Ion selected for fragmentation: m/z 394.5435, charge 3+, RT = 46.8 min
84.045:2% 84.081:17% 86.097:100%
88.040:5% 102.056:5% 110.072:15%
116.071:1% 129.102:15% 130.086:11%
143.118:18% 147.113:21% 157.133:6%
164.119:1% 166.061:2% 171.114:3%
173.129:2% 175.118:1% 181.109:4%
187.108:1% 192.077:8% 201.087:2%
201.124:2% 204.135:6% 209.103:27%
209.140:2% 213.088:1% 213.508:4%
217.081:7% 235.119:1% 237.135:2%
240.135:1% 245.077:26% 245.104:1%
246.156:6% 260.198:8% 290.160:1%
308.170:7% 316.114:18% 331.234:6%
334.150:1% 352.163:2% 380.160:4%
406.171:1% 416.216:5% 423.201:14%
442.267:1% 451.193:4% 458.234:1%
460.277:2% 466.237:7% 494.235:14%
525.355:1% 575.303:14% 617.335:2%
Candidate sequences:
1. AHVDAIDEALK [99%]
Modified residues: none
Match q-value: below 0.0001
Residues the ladder does not order: A1-H2
Marked peaks:
- 147.113: y1
- 260.198: y2
- 331.234: y3
- 460.277: y4
- 575.303: y5
- 209.103: b2
- 308.170: b3
- 423.201: b4
- 494.235: b5
- 129.102: y1-H2O
- 130.086: y1-NH3
- 442.267: y4-H2O
- 290.160: b3-H2O
- 181.109: a2
- 201.087: internal EA
- 209.140: internal HV-CO
- 217.081: internal DE-CO
- 237.135: internal HV
- 245.077: internal DE
- 316.114: internal DEA
- 352.163: internal HVD
- 84.045: imm(E-H2O)
- 84.081: imm(K-NH3)
- 86.097: imm(L/I)
- 88.040: imm(D)
- 102.056: imm(E)
- 110.072: imm(H)

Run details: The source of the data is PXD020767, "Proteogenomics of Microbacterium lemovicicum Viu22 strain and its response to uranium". Sample origin: Microbacterium sp. LEw-1055. Proteins were cut into peptides with trypsin. Data were collected on Q Exactive HF.